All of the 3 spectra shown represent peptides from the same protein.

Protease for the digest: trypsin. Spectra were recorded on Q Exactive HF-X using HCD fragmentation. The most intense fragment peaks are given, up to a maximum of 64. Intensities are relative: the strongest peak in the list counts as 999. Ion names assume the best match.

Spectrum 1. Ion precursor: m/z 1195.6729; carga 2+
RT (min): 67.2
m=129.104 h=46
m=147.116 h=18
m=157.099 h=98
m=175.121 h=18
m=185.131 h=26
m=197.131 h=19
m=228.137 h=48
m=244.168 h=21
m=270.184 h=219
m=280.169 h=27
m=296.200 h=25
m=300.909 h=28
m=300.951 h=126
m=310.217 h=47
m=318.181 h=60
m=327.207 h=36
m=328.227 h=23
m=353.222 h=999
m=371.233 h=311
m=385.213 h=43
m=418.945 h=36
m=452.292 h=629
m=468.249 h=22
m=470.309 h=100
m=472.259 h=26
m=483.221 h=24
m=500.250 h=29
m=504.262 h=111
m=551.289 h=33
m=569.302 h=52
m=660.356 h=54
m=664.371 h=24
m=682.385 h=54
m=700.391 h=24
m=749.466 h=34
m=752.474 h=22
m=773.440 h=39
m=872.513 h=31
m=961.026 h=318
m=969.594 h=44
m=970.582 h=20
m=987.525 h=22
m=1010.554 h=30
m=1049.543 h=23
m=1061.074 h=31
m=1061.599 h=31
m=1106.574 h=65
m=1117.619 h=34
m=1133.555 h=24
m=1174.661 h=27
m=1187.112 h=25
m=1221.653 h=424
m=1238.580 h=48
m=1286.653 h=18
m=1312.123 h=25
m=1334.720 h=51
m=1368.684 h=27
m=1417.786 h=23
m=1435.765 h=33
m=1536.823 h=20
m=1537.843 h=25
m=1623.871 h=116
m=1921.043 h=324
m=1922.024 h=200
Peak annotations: a1 (129.104), y1 (147.116), b1 (157.099), internal VP (197.131), b2 (270.184), y4 (318.181), b3-H2O (353.222), b3 (371.233), internal PTVS (385.213), b4-H2O (452.292), b4 (470.309), y5 (504.262), y7 (660.356), b7-H2O (749.466), y8 (773.440), y9 (872.513), y19 2+ (961.026), y10 (987.525), y20 2+ (1010.554), y21 2+ (1061.074), y11-H2O (1106.574), y22 2+ (1117.619), y12 (1221.653), y13 (1334.720), y14-H2O (1417.786), y14 (1435.765), y15 (1536.823), y16 (1623.871), y19 (1921.043)
Candidate: [+43.0058]-LITVPTVSTTIPHDVLGVWGGGK
Posterior probability: 0.90

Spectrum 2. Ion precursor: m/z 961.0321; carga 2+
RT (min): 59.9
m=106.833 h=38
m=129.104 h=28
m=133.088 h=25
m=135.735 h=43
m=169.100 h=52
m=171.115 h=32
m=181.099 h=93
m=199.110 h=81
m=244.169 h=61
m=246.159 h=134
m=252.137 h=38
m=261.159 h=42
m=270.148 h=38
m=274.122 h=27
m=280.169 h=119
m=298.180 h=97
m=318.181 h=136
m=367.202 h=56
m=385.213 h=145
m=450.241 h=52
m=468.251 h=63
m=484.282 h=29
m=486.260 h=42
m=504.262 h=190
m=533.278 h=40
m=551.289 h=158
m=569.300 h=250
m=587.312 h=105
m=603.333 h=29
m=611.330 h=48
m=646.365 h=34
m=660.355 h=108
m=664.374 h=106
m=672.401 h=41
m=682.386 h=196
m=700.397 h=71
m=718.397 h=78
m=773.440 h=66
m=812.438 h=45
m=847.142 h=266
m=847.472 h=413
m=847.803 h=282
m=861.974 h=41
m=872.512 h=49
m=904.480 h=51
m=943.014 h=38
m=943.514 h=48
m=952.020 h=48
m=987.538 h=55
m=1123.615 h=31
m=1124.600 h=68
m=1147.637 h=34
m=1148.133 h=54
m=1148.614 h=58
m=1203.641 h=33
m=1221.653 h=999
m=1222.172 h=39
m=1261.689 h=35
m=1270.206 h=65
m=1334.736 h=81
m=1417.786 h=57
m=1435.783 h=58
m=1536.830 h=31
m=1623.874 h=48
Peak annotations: y1-H2O (129.104), a2 (171.115), b2-H2O (181.099), b2 (199.110), y3 (261.159), b3-H2O (280.169), b3 (298.180), y4 (318.181), b4-H2O (367.202), b4 (385.213), b5-H2O (468.251), b5 (486.260), y5 (504.262), b6-H2O (569.300), b6 (587.312), y6 (603.333), y12 2+ (611.330), y7 (660.355), a7 (672.401), b7-H2O (682.386), b7 (700.397), y14 2+ (718.397), y8 (773.440), y16 2+ (812.438), y17 2+ (861.974), y9 (872.512), parent-H2O 2+ (952.020), y10 (987.538), y11 (1124.600), b11 (1148.614), y12-H2O (1203.641), y12 (1221.653), b12 (1261.689), y13 (1334.736), b14 (1417.786), y14 (1435.783), y15 (1536.830), y16 (1623.874)
Candidate: PTVSTTIPHDVLGVWGGGK
Posterior probability: 0.90

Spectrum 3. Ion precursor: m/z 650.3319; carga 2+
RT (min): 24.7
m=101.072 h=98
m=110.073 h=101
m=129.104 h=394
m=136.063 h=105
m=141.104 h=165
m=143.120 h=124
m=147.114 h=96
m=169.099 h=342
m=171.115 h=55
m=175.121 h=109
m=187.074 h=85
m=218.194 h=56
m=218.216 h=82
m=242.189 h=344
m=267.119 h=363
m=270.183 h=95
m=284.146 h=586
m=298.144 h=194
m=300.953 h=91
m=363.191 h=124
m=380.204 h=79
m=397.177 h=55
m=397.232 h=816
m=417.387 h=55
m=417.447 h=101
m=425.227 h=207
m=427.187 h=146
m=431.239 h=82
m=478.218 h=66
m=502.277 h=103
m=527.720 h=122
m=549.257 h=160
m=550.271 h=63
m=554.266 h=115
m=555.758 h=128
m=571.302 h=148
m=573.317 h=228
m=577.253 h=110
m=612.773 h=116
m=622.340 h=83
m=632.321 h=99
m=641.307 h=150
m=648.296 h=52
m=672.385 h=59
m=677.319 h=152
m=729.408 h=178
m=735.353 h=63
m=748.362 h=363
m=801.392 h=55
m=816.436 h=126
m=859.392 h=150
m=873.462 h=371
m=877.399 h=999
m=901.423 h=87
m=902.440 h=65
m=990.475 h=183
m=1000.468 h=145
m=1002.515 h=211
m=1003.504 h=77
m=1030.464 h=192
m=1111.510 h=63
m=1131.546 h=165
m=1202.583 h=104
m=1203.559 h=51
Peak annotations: a2 (141.104), b2 (169.099), y1 (175.121), b3 (298.144), b4 (427.187), y5 (431.239), y6 (502.277), y7 (573.317), y8 (672.385), y9 (729.408), y10 (816.436), y11 (873.462), y12 (1002.515), y13 (1131.546), y14 (1202.583)
Candidate: PAEEGSGVAAGGAAR
Posterior probability: 0.90

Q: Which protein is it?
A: Small ribosomal subunit protein uS5 (rpsE, A0AB35FZU4, Leuconostoc gelidum).

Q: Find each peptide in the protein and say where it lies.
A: LITVPTVSTTIPHDVLGVWGGGK (73-95), PTVSTTIPHDVLGVWGGGK (77-95), PAEEGSGVAAGGAAR (100-114).

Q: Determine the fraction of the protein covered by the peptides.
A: 38 of 168 residues, which is 23%.